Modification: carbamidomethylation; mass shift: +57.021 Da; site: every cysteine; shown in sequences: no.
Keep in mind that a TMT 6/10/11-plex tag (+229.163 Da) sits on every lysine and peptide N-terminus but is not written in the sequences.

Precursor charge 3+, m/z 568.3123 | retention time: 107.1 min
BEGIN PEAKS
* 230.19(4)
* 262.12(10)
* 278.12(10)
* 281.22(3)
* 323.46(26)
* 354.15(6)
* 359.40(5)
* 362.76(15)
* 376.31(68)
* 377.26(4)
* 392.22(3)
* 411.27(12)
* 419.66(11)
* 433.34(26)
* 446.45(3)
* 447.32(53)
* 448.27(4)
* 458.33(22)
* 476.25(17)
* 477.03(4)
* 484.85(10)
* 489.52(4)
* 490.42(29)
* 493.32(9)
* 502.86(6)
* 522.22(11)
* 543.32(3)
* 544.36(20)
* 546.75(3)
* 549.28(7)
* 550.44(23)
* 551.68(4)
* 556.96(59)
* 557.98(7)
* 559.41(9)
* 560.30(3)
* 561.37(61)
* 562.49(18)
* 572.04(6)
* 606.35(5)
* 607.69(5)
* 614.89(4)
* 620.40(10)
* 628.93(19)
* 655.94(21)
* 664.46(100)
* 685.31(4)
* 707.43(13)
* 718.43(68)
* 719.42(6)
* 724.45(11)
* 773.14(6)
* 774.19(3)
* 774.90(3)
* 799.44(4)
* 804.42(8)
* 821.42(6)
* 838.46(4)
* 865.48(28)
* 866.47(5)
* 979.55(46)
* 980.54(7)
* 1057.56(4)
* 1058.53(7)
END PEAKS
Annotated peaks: 376.31: y1 +K, 447.32: y2 +A, 561.37: y3 +N, 281.22: y3^2+, 724.45: y4 +Y, 362.76: y4^2+, 838.46: y5 +N, 419.66: y5^2+, 493.32: y6^2+ +F, 458.33: b2 +EV, 718.43: b4 +PY, 865.48: b5 +F, 433.34: b5^2+, 979.55: b6 +N, 490.42: b6^2+, 628.93: b8^2+ +YN, 664.46: b9^2+ +A, 544.36: y3-NH3, 707.43: y4-NH3, 821.42: y5-NH3, 377.26: y1 isotope, 448.27: y2 isotope, 562.49: y3 isotope, 719.42: b4 isotope, 866.47: b5 isotope, 980.54: b6 isotope
Assignment: EVPYFNYNAK
Estimated confidence: 99%
Could also be: n/a
Modified residues: only the fixed ones | Precursor error: +1.1 ppm | Bond coverage: 7 of 9 | Source protein: Nucleosome-remodeling factor subunit BPTF (BPTF, Q12830) | Residues whose order the peaks leave open: E1-V2, P3-Y4

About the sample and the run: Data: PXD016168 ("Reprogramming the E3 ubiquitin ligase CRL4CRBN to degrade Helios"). Sample source (organism): Homo sapiens. Conditions of this sample: run type: fraction series; strain: Jurkat; material: cells; health: T-cell acute lymphoblastic leukemia cell line; time: 4 hours; tmt channels: vehicle (DMSO) x3, ALV1 1 µM, ALV2 1 µM; fraction: 9. The enzyme used for digestion was trypsin. The instrument in this experiment was Orbitrap Fusion Lumos; ions were fragmented by CID. Expect fragment mass errors of up to 0.5 m/z.